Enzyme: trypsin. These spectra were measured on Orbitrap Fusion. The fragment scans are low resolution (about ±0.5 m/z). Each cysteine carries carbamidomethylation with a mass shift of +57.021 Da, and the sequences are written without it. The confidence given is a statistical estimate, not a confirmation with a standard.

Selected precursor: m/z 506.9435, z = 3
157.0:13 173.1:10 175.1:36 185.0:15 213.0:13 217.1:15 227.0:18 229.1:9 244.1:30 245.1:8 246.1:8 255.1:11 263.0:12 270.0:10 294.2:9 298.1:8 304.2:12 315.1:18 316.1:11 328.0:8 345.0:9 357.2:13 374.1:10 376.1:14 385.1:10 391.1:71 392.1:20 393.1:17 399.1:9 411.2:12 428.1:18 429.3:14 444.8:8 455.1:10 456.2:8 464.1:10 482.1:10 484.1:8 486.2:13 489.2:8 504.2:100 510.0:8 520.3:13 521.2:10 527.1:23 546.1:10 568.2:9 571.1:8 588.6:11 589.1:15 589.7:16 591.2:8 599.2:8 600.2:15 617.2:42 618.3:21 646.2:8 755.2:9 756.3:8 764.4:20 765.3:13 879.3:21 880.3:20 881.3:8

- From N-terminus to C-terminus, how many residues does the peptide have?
  Its length is 13 residues.

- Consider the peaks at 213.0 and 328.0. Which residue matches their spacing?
  The residue matching the gap of 115.0 is aspartate (D), residue mass 115.0.

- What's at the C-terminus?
  Arginine, R.

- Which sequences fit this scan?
    VLDQALDFLLSER [99%]

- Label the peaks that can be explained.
  y(1)-18 at 157.0, y(1) at 175.1, a(2) at 185.0, b(2) at 213.0, y(2) at 304.2, b(3) at 328.0, y(3) at 391.1, y(3) iso1 at 392.1, y(4) at 504.2, b(5) at 527.1, y(5)-17 at 600.2, y(5) at 617.2, y(5) iso1 at 618.3, y(6) at 764.4, y(7) at 879.3

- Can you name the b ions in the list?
  b2, b3 and b5.

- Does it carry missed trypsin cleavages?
  No.

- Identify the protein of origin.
  ABC-1 (Tery_3296, Q10ZC0), residues 530 to 542.

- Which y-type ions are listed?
  y1, y2, y3, y4, y5, y6 and y7.